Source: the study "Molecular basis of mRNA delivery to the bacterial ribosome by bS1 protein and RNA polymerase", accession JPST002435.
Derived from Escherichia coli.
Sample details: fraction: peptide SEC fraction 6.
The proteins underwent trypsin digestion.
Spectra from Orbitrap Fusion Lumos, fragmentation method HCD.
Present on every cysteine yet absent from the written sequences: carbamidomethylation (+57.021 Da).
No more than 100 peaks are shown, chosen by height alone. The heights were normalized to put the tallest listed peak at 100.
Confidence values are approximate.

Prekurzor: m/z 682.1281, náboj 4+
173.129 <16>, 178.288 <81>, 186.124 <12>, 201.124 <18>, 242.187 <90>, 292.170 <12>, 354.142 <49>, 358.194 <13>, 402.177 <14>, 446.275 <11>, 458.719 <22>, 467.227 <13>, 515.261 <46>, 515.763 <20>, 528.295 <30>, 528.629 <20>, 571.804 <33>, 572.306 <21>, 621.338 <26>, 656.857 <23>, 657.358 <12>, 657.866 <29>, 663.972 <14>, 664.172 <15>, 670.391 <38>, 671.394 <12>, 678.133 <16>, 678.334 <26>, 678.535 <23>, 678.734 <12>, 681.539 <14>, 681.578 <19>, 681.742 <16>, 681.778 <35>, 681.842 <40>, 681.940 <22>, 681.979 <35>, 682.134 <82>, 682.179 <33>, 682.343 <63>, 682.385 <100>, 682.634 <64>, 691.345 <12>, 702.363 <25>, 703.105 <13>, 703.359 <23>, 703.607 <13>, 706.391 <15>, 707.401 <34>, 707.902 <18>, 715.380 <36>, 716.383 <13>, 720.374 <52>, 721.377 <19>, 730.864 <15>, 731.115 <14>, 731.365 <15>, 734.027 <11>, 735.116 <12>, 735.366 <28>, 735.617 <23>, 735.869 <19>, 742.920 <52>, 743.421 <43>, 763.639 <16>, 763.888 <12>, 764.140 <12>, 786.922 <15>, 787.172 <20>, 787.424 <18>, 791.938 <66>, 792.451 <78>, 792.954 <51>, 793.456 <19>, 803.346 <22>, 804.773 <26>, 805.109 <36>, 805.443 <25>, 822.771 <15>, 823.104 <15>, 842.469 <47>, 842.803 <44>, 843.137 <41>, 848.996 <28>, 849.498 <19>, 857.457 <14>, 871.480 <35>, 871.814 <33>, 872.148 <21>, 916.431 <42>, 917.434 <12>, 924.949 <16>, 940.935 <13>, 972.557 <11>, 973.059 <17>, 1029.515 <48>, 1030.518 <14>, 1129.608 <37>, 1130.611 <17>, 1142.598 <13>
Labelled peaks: y3+ at 446.275, y6+ at 715.380, y6++ at 358.194, y10+ at 1129.608, y12++ at 657.866, y13++ at 707.401, y14++ at 742.920, y15++ at 792.451, y16++ at 848.996, b7+ at 803.346, b7++ at 402.177, b8+ at 916.431, b8++ at 458.719, b9+ at 1029.515, b9++ at 515.261, b10+ at 1142.598, b10++ at 571.804, b11++ at 621.338, b12++ at 656.857, b13++ at 706.391, b23+++ at 822.771, y2-H2O+ at 242.187, b9++ M+1 at 515.763, b10++ M+1 at 572.306, b12++ M+1 at 657.358, y13++ M+1 at 707.902, y6+ M+1 at 716.383, y14++ M+1 at 743.421, y15++ M+1 at 792.954, y15++ M+2 at 793.456, b23+++ M+1 at 823.104, y16++ M+1 at 849.498, b8+ M+1 at 917.434, b9+ M+1 at 1030.518, y10+ M+1 at 1130.611
Leading candidate: HHVENADLLIVAVGKPGFIPGDWIK
Reliability: firm
Elemental formula: C128H197N33O33; Monoisotopic mass: 2724.4752 Da; Error: +3.0 ppm; Bonds covered: 11 of 24; Measured neutral mass: 2724.483 Da